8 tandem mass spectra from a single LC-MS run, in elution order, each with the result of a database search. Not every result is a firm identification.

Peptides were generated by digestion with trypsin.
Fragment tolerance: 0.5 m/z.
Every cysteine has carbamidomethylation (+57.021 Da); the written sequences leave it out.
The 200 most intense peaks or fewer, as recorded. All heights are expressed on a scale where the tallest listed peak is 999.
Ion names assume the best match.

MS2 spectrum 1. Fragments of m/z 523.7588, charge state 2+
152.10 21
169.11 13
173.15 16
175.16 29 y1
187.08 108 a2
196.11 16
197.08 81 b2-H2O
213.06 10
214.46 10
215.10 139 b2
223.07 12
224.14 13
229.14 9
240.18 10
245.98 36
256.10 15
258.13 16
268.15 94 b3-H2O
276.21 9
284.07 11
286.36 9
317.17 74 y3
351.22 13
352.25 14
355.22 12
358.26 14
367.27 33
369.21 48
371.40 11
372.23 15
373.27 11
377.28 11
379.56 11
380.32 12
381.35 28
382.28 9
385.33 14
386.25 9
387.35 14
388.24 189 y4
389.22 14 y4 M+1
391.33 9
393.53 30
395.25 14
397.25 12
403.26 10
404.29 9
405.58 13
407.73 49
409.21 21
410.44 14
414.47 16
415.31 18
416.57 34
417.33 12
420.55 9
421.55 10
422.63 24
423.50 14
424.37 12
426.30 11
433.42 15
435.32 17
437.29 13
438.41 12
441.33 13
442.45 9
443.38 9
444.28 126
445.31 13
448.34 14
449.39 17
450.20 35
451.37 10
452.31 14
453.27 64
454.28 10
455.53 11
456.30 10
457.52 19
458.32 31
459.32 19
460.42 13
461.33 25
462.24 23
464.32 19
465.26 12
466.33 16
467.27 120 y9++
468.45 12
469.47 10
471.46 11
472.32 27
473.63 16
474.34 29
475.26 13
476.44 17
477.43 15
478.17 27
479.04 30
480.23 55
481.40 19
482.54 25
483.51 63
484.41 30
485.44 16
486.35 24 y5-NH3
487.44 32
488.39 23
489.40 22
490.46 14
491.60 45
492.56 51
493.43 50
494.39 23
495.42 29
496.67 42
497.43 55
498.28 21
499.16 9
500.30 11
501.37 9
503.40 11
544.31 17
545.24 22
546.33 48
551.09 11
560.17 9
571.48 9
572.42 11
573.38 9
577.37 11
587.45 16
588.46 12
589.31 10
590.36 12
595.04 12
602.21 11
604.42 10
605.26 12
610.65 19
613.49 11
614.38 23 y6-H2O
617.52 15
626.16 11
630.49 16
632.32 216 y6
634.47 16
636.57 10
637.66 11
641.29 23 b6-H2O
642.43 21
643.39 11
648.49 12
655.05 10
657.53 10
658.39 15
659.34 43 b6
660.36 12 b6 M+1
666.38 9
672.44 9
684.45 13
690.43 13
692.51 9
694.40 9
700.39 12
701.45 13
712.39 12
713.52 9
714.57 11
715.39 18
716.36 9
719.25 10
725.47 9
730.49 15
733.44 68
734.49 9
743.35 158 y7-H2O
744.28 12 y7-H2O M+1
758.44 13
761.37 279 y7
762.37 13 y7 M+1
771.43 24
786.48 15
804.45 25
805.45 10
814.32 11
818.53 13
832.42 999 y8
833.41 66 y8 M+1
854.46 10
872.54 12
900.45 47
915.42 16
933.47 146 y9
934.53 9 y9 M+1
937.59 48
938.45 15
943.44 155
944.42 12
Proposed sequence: LTAT(+27.99)EDAAAR - 0.90
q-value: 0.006
Precursor neutral mass: 1045.503 Da

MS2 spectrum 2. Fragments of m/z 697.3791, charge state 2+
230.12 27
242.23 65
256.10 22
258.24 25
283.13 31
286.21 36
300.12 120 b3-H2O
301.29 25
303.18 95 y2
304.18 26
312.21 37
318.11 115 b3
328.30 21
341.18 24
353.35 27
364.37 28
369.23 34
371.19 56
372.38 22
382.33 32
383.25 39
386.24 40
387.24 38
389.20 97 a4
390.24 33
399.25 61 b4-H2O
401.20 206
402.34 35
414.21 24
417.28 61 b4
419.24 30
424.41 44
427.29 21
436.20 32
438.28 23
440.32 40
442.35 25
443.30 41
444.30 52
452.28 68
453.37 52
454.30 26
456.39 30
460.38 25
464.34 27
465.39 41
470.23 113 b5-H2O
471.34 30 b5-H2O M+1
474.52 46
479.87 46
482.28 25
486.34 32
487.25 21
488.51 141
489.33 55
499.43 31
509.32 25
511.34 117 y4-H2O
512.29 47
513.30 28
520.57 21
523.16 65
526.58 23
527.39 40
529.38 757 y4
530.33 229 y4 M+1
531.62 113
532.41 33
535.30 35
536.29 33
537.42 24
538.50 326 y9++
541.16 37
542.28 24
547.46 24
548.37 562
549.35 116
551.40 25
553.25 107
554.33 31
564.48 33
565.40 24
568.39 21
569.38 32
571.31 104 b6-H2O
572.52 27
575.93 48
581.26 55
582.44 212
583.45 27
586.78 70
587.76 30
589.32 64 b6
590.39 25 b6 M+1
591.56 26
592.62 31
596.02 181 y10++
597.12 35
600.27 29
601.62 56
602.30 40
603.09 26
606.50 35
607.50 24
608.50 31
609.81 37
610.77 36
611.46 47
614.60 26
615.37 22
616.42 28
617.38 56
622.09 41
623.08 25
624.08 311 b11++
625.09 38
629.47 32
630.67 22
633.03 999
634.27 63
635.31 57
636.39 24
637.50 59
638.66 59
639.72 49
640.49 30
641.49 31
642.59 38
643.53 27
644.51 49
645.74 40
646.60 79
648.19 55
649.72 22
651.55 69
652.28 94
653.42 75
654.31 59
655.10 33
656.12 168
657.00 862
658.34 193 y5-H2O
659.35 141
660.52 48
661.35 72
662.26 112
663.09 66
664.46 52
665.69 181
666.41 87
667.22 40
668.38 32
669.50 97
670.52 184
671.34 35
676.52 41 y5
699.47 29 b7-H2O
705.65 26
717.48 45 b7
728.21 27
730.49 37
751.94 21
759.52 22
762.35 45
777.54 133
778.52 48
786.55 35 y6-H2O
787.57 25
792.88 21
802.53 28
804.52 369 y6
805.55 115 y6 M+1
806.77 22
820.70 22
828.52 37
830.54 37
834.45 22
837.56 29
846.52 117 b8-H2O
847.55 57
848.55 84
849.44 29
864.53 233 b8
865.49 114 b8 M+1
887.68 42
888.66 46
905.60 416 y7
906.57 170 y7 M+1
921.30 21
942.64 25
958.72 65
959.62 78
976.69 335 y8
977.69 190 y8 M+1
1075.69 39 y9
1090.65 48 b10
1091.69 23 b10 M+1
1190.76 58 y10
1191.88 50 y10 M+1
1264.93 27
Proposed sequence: TTDVATKFPERK selected as M+1 - 0.99
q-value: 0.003
Precursor neutral mass: 1392.744 Da (M+1 peak)

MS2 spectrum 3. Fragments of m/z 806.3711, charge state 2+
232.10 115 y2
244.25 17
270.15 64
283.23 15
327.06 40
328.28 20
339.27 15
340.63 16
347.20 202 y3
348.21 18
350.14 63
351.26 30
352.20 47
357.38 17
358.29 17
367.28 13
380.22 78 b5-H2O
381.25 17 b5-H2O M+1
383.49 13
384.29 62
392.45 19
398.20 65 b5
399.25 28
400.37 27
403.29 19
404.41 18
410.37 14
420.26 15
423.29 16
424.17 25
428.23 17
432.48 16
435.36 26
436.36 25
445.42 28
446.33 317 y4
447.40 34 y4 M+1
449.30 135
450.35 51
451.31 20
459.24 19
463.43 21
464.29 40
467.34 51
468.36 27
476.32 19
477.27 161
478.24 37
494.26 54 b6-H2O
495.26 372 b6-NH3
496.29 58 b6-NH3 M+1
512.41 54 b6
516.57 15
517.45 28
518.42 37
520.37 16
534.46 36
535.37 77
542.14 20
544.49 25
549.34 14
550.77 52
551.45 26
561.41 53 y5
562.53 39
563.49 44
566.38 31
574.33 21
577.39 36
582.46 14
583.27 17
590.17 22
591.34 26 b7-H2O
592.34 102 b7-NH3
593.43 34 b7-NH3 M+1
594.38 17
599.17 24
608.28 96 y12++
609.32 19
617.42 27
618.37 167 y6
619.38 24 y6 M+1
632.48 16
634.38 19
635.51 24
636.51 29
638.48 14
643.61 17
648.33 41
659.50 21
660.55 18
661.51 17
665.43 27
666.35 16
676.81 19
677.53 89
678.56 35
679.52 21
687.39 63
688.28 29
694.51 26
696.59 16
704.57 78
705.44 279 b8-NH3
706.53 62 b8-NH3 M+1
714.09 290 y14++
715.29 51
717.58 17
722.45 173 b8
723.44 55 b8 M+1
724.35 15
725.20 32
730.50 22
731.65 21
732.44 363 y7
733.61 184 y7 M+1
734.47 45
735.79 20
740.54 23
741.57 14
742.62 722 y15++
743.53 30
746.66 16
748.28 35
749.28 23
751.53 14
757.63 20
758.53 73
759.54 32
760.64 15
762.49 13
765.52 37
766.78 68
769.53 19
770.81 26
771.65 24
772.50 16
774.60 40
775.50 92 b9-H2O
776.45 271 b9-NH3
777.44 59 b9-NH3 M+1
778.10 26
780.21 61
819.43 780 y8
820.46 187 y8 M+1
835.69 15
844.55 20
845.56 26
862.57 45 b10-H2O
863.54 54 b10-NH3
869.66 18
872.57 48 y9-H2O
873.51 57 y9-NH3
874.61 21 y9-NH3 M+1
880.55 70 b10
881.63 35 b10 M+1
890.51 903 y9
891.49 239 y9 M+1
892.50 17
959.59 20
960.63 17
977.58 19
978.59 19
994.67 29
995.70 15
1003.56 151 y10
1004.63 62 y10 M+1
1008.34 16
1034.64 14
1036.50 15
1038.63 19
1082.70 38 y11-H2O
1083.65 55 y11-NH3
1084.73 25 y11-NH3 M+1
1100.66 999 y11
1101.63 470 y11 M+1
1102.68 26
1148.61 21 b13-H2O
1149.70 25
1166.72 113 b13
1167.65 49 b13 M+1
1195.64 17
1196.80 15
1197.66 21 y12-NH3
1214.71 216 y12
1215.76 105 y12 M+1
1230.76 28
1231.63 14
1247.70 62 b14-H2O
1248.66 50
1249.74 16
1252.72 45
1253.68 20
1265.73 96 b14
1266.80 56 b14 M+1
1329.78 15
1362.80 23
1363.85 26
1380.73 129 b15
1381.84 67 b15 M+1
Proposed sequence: GAGPDNPIASNGDVN(+0.98)GR - 0.99
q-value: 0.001
Precursor neutral mass: 1610.728 Da

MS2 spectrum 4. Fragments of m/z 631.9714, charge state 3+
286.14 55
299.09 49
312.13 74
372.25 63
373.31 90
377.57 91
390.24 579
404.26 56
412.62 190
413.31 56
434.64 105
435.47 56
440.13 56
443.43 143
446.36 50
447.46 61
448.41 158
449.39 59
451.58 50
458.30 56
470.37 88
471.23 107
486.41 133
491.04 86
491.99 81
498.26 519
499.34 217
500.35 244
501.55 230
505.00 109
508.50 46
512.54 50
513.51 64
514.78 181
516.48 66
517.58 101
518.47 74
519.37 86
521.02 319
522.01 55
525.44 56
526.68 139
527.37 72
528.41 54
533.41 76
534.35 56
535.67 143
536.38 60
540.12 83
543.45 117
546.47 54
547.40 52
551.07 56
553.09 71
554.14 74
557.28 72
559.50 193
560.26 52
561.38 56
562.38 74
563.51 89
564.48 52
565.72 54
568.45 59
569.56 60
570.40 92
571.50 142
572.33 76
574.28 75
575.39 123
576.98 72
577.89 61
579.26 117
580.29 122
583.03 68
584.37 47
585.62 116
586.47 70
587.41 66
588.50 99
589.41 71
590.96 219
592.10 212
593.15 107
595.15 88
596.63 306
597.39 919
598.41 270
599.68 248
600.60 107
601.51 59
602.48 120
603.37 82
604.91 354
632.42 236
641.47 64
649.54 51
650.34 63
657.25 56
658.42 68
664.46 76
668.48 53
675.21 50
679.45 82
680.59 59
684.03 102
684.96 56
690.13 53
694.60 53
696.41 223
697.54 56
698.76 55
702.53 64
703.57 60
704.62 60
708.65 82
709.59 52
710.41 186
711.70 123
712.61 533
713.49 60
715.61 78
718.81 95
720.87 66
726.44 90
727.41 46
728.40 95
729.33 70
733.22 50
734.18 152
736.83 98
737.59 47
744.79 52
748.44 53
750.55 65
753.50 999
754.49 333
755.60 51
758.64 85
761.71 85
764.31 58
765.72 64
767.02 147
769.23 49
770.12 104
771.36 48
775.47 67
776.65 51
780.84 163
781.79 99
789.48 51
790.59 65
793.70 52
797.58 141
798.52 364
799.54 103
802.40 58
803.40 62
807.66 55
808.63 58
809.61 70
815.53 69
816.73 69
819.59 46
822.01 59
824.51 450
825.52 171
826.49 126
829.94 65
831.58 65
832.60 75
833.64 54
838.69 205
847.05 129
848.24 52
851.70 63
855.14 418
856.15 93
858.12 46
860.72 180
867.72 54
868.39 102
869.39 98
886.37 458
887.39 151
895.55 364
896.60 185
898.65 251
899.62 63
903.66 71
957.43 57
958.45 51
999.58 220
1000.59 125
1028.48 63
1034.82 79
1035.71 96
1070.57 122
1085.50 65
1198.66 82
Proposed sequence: no confident match
Precursor neutral mass: 1892.892 Da

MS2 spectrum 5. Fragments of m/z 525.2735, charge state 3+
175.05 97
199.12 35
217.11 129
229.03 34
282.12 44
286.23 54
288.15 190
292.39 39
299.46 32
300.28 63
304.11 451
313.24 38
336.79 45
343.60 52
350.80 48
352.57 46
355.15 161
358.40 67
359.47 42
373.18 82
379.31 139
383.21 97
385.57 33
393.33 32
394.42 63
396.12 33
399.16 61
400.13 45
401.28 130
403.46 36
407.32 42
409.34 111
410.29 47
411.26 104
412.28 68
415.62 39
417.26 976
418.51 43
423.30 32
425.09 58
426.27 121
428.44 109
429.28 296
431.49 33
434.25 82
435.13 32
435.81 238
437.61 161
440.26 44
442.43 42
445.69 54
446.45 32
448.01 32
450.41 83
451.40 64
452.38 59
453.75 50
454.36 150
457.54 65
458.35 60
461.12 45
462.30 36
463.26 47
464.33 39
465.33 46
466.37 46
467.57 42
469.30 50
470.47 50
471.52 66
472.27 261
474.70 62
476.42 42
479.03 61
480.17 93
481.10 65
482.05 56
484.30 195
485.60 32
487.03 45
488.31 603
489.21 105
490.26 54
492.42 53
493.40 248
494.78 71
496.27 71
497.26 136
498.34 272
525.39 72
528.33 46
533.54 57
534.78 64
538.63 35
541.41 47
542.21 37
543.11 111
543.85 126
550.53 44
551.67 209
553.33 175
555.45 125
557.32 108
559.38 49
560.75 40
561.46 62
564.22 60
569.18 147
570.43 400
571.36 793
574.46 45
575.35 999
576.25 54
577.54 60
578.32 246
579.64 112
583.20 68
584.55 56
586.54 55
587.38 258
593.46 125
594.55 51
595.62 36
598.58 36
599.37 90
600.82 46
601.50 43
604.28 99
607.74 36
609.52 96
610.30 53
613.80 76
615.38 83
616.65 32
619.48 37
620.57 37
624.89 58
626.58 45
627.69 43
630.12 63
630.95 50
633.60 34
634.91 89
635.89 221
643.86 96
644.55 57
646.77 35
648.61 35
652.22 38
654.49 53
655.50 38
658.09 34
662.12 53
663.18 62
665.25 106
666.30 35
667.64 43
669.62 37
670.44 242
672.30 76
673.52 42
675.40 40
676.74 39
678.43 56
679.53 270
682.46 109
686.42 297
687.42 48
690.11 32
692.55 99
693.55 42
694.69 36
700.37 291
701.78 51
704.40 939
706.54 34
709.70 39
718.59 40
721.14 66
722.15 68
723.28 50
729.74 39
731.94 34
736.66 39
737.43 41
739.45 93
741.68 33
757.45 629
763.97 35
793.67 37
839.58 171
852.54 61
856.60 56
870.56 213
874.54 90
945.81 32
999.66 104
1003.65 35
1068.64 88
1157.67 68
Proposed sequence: no reliable match
Precursor neutral mass: 1572.799 Da

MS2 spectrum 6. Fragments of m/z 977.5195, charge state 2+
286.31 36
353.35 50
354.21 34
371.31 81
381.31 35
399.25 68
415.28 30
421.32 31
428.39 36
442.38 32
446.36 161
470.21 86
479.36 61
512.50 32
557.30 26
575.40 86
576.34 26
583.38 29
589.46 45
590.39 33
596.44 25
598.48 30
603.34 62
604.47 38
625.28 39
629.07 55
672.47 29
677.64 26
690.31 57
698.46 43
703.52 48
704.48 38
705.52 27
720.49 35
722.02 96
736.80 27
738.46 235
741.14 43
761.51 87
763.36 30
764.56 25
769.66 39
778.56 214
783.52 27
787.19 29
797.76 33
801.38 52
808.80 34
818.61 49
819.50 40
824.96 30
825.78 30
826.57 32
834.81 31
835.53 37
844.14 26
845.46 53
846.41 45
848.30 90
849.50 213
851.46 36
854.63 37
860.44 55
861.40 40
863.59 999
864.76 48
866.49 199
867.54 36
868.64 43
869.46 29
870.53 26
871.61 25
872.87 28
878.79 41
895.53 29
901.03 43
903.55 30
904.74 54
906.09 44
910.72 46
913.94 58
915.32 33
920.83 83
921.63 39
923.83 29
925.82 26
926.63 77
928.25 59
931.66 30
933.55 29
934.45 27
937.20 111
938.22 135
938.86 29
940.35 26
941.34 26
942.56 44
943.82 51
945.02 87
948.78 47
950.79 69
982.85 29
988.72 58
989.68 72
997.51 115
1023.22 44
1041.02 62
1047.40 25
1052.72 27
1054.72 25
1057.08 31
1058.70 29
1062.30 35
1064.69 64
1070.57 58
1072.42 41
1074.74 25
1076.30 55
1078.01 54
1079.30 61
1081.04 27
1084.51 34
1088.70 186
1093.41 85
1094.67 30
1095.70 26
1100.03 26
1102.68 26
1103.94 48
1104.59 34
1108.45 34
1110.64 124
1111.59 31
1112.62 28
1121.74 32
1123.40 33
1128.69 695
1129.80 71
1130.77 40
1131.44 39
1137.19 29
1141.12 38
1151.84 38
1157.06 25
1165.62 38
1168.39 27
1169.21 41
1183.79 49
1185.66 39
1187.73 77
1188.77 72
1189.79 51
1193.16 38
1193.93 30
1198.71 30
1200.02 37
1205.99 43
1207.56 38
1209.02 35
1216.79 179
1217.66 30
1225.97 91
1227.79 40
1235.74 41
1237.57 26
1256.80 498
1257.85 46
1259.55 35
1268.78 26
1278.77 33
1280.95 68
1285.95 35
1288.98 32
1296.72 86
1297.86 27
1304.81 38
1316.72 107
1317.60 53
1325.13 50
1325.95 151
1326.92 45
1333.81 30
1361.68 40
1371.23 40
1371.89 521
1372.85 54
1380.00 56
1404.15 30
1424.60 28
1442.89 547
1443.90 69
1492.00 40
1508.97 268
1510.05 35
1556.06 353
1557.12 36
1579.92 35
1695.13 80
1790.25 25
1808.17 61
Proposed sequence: no peptide assigned
Precursor neutral mass: 1953.024 Da

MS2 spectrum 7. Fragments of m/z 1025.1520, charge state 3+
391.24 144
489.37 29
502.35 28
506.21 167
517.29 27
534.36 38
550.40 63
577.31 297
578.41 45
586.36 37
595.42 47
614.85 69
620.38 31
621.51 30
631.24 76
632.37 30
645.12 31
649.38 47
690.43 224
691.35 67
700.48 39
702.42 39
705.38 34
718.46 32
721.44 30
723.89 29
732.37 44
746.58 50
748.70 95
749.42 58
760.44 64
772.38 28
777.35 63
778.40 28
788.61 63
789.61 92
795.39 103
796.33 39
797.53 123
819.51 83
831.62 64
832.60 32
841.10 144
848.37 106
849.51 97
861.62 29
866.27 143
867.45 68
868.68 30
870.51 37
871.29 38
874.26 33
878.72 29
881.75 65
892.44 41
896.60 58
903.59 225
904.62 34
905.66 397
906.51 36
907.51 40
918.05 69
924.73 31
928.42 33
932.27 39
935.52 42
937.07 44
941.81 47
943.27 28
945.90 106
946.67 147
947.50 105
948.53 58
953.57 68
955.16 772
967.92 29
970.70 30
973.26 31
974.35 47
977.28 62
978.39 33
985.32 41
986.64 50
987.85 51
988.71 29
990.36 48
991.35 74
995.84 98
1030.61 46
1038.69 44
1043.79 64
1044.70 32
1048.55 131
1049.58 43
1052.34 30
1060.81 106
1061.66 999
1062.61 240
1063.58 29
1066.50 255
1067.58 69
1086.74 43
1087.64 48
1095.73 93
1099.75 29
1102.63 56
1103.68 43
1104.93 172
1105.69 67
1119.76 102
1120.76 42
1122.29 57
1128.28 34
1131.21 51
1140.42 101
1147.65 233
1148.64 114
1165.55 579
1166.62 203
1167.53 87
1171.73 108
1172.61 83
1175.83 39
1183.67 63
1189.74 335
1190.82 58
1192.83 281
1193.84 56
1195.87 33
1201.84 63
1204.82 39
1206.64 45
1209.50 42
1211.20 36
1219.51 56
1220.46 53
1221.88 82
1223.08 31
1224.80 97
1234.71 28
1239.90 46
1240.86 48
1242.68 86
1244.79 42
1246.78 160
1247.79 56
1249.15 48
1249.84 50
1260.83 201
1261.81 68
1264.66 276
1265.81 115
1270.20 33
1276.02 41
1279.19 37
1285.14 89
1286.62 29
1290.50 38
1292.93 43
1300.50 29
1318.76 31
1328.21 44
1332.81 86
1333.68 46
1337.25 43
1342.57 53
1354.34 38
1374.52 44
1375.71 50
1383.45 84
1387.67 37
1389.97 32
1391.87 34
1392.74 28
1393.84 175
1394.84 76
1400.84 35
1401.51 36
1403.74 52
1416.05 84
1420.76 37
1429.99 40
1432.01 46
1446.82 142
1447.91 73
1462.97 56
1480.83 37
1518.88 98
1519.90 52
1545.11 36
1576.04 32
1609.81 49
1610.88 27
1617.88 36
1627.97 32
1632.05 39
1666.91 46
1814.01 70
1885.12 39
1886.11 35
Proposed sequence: no confident match
Precursor neutral mass: 3072.434 Da

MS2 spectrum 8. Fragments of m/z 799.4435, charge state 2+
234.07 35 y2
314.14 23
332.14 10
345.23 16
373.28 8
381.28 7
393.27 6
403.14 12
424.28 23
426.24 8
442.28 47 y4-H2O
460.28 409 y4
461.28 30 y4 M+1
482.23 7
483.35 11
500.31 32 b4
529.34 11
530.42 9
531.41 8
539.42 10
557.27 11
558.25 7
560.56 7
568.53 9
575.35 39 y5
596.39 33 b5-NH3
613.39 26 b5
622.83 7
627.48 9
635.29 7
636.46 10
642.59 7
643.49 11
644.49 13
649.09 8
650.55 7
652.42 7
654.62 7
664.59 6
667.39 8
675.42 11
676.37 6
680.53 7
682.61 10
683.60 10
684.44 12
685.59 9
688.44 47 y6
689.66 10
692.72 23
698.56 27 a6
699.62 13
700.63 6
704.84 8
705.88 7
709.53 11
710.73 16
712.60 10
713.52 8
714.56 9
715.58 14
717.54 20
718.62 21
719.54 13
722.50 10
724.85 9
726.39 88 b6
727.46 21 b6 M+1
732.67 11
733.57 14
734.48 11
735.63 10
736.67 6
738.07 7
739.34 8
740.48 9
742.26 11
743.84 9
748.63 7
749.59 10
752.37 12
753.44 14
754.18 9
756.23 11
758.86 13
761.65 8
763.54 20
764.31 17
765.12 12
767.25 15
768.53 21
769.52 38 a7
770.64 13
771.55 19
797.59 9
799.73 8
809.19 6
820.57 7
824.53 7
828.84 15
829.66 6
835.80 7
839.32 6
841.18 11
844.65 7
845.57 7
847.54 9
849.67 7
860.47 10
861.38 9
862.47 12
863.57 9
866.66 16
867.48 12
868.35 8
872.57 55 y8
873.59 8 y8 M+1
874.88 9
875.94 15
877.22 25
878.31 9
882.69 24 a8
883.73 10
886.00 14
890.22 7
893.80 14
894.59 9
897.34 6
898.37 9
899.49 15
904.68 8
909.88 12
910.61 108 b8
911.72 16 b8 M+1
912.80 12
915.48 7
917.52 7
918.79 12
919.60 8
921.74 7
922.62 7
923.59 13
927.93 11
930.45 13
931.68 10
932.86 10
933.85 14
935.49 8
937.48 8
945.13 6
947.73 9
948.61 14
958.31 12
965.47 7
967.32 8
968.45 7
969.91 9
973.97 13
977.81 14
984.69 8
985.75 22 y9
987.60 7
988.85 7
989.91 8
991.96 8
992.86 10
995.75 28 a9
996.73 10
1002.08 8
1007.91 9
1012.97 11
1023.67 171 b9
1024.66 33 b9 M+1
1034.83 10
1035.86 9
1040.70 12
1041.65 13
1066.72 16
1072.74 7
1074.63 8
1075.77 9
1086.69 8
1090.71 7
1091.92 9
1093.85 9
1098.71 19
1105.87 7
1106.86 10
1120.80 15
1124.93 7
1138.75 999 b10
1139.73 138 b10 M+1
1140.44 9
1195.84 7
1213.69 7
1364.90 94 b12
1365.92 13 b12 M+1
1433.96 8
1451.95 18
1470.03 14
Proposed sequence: (+27.99)-SLRDIIALLDPESK - 0.75; S(+27.99)LRDIIALLDPESK - 0.10
The doubt is over which residue is modified.
Precursor neutral mass: 1596.872 Da